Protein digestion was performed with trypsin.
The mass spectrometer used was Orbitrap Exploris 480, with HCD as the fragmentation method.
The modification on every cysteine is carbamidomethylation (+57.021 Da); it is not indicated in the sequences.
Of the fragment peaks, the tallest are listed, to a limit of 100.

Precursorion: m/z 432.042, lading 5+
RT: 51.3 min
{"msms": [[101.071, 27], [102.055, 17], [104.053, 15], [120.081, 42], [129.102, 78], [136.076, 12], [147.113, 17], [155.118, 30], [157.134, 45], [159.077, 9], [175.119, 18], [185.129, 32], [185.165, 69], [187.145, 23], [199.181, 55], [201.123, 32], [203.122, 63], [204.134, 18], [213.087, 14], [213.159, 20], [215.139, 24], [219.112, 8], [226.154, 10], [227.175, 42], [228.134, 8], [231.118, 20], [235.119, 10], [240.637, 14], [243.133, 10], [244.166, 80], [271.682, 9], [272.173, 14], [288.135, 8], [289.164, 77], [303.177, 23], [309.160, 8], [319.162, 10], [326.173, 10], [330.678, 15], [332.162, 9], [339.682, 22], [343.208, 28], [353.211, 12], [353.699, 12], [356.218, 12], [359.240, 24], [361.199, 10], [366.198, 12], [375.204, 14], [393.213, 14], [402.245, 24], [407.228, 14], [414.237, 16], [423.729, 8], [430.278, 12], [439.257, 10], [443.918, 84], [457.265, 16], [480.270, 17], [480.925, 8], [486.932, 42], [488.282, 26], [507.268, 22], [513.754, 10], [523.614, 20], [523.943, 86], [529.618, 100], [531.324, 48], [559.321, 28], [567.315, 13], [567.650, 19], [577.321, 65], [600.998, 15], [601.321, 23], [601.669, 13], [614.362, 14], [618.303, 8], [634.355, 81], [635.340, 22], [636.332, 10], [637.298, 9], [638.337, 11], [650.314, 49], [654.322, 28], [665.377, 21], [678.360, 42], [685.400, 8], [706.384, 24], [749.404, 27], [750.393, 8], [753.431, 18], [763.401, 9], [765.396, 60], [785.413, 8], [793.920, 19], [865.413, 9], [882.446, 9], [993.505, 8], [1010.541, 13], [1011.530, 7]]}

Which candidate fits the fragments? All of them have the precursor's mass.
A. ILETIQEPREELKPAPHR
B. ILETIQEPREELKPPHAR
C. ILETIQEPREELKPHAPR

C (ILETIQEPREELKPHAPR).

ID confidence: 0.99
Peaks accounted for: 101.071 [imm(Q)]; 102.055 [imm(E)]; 175.119 [y1]; 199.181 [a2]; 227.175 [b2]; 240.637 [y4²⁺]; 272.173 [y2]; 289.164 [y5²⁺]; 343.208 [y3]; 353.211 [y6²⁺]; 356.218 [b3]; 439.257 [b4-H2O]; 443.918 [y11³⁺]; 457.265 [b4]; 480.270 [y4]; 486.932 [y12³⁺]; 529.618 [y13³⁺]; 567.315 [y14³⁺]; 567.650 [y14³⁺+i]; 577.321 [y5]; 600.998 [y15³⁺]; 665.377 [y11²⁺]; 785.413 [y13-NH3²⁺]; 793.920 [y13²⁺]